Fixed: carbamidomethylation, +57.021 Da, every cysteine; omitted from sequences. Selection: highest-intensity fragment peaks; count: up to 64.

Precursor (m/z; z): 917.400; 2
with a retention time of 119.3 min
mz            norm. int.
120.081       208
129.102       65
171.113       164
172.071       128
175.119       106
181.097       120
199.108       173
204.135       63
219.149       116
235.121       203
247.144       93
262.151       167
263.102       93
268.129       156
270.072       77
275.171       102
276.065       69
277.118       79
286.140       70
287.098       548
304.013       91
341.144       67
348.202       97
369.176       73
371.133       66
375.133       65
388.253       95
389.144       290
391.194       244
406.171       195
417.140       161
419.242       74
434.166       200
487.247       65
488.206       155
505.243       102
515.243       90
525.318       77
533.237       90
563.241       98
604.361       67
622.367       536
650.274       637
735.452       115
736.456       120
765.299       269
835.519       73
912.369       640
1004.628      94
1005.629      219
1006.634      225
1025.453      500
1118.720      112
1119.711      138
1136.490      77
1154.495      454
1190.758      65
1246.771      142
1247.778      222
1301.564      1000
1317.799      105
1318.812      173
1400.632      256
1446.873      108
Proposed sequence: GNDFVFEIFDSGDESR
How sure: 0.99
Mods: none | Chemical formula: C80H112N20O30 | Calculated mass: 1832.7853 Da | Explained intensity: 58% | Bond coverage: 13 of 15 | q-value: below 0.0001
Peak annotations:
- 1301.564: y11
- 912.369: y8
- 650.274: y6
- 287.098: b3
- 1025.453: y9
- 1154.495: y10
- 765.299: y7
- 1400.632: y12
- 391.194: y3
- 120.081: F immonium
- 434.166: b4
- 406.171: a4
- 262.151: y2
- 417.140: b4-NH3
- 488.206: y4-H2O
- 172.071: b2
- 219.149: internal-FV-CO
- 175.119: y1
- 505.243: a5
- 563.241: y5
- 263.102: internal-DF
- 247.144: internal-FV
- 533.237: b5
- 277.118: internal-FE
- 1136.490: y10-H2O
- 270.072: b3-NH3

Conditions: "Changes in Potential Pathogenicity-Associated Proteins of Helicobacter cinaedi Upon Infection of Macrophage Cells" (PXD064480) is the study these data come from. Sample source (organism): Helicobacter cinaedi CCUG 18818 = ATCC BAA-847. Sample details: strain: ATCC BAA-847. Enzyme: trypsin. Measurements were performed with Q Exactive HF as the instrument.